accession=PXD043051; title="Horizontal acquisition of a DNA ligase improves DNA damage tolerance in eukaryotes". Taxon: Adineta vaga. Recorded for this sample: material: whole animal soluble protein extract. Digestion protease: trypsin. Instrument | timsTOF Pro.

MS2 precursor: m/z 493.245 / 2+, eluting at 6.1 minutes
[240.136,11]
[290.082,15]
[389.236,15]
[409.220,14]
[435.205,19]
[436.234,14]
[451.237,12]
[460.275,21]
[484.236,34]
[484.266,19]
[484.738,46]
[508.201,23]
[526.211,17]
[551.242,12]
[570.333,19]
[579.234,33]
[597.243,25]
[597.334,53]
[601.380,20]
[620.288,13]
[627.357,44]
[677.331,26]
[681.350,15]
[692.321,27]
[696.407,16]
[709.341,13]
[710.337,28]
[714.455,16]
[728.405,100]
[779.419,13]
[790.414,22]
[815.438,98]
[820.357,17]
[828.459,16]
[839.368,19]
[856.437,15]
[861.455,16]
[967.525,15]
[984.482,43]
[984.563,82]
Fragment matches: 389.24 [y3+ +LEK]; 460.28 [y4+ +A]; 597.33 [y5+ +H]; 696.41 [y6+ +V]; 856.44 [y7+ +C[+57.0215]]; 290.08 [b2+ +EC[+57.0215]]; 526.21 [b4+ +VH]; 597.24 [b5+ +A]; 710.34 [b6+ +L]; 839.37 [b7+ +E]; 508.20 [b4-H2O+]; 579.23 [b5-H2O+]; 692.32 [b6-H2O+]; 484.24 [parent-H2O++]; 484.74 [parent-NH3++]
Potential peptides:
- EC[+57.0215]VHALEK (0.99)
Elemental formula: C41H68N12O14S
Monoisotopic mass: 984.4699 Da
Share of listed intensity explained: 36%
Bond coverage: 7 of 7
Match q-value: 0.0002
Measured neutral mass: 984.475 Da